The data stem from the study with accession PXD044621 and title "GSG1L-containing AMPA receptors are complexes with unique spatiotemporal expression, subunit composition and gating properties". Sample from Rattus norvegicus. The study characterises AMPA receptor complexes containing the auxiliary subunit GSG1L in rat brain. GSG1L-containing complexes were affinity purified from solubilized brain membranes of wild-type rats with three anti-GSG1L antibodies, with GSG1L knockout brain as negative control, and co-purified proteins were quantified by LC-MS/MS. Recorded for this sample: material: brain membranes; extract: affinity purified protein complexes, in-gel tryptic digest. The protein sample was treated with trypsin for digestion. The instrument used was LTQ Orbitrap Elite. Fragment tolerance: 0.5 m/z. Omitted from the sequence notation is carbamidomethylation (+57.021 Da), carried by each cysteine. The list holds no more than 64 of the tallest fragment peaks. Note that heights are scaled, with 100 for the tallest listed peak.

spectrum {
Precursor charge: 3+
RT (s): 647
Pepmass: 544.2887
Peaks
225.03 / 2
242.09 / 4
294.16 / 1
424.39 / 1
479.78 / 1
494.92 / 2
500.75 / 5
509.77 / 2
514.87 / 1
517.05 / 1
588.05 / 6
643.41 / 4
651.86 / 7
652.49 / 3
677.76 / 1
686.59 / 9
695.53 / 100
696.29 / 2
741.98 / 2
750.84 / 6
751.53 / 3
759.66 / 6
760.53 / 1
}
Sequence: LQSQAQQSGAQQTKK, high, 90%
Modified residues: none
Formula: C66H115N23O25
Precursor error: +0.5 ppm
Protein match: Septin-11 (Septin11, B3GNI6)
Location: 405-419
Precursor neutral mass: 1629.844 Da
Specificity: one end was not made by the enzyme
Peak identities: 695.53 is y13++, 686.59 is y13-H2O++, 651.86 is y12++, 588.05 is y11++, 759.66 is y14++, 242.09 is b2, 225.03 is b2-NH3